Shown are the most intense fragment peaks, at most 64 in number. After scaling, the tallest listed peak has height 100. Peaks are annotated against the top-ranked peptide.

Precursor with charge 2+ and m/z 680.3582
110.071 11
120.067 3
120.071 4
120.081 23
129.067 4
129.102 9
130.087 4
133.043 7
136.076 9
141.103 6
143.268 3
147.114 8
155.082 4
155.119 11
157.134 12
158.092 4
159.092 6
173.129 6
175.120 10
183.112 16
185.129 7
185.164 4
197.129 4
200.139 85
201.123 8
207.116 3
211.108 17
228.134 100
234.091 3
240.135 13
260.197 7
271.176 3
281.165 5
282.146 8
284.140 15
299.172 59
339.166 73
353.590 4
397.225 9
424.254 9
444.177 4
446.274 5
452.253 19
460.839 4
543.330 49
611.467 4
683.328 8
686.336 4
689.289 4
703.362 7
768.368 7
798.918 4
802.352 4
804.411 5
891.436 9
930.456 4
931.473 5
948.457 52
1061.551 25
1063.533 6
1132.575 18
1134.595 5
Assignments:
228.134: b2
200.139: a2
299.172: b3
948.457: y8
543.330: y4
1061.551: y9
452.253: b5-NH3
1132.575: y10
211.108: b2-NH3
284.140: PW internal
157.134: LA-CO internal
397.225: PWL internal
129.102: y1-H2O
891.436: y7
147.114: y1
282.146: b3-NH3
703.362: y5
133.043: immonium C(cam)
185.129: LA internal
260.197: y2
159.092: immonium W
281.165: b3-H2O
804.411: y6
446.274: y3
930.456: y8-H2O
130.087: y1-NH3
686.336: y5-NH3
271.176: a3
Proposed peptide: NLAIGSTC(+57.02)PWLK
Confidence in the match: 99%
Theoretical neutral mass: 1358.7017 Da
Error: +0.1 ppm
Bonds covered: 10 of 11
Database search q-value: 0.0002
Protein: Protein AMBP (AMBP, P02760)
Organism: Homo sapiens
Precursor neutral mass: 1358.702 Da
Cleavage: one end was not made by the enzyme

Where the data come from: Source species: Homo sapiens. Sample details: material: urine; method: Orbitrap Exploris 480, FAIMS 3 compensation voltages, 180 min gradient. Digested with trypsin. Ions fragmented via HCD.